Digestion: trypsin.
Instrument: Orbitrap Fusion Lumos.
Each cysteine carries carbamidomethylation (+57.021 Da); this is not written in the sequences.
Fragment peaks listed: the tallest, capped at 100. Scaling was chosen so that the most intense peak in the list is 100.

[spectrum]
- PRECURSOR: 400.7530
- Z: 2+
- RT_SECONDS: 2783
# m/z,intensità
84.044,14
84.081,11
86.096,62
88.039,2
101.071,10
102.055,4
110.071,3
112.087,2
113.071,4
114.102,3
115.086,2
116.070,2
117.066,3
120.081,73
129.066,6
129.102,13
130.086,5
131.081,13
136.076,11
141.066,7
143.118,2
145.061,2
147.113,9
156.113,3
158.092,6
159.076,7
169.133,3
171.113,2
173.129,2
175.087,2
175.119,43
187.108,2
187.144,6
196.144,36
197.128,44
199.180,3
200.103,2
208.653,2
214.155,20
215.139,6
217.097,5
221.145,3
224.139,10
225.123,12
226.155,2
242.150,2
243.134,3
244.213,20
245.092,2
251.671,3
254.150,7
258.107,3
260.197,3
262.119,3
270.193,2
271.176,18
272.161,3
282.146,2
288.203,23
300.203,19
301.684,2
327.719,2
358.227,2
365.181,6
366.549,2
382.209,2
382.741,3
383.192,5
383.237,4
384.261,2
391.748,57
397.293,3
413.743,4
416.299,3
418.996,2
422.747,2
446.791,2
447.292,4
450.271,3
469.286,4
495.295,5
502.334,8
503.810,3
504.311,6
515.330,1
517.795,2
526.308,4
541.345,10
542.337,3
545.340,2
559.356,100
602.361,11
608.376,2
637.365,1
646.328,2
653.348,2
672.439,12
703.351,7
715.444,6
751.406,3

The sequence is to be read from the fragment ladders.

For the precursor at m/z 400.7530 in charge state 2+, the neutral mass is 799.491 Da.

Start at 19.018 (water plus a proton) and follow the y series from the C-terminus:
y1 175.119: +156.101 = R
y2 288.203: +113.084 = L/I
y4 502.334: +214.131 = a gap, perhaps L/I + T
y5 559.356: +57.022 = G
y6 672.439: +113.083 = L/I
Step from the last y ion to MH+: 128.06 = Q

Together the steps give QLG<214.131>LR, with each open stretch written as its mass. Read L as L or I.

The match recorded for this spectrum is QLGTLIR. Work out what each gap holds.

- TL: calculated 214.132, observed 214.131
Calculated mass 799.492 Da; observed 799.491 Da.

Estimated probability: 99%
Peak labels: y1 (175.12), y2 (288.20), y4 (502.33), y4 2+ (251.67), y5 (559.36), y6 (672.44), b2 (242.15), y1-NH3 (158.09), y2-H2O (270.19), y3-NH3 (384.26), y5-H2O (541.35), y6-H2O 2+ (327.72), b2-H2O (224.14), b2-NH3 (225.12), b3-NH3 (282.15), b4-H2O (382.21), b4-NH3 (383.19), b5-H2O (495.30), b6-H2O (608.38), a1 (101.07), a2 (214.16), a3 (271.18), precursor-H2O 2+ (391.75), GT-CO internal (131.08), GT-H2O internal (141.07), LG-CO internal (143.12), GT internal (159.08), LG internal (171.11), TL-CO internal (187.14), TL-H2O internal (197.13), TL internal (215.14), LGT-H2O internal (254.15), LGT internal (272.16), imm(Q-NH3) (84.04), imm(L/I) (86.10), imm(R-NH3) (112.09)